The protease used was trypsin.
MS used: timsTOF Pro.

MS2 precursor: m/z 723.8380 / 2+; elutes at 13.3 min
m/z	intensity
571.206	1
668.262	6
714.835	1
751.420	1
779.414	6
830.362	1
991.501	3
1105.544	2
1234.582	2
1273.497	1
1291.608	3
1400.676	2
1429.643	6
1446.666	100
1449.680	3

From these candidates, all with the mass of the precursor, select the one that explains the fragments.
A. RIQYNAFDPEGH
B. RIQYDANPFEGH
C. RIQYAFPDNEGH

Option C: RIQYAFPDNEGH. b and y ions matched to peaks: 3 for A, 3 for B and 7 for C.

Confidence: confident, 99%
Ions assigned: 571.206 (y5) | 668.262 (y6) | 714.835 (prec-H2O^2+) | 751.420 (a6) | 779.414 (b6) | 991.501 (b8) | 1105.544 (b9) | 1234.582 (b10) | 1291.608 (b11) | 1446.666 (prec)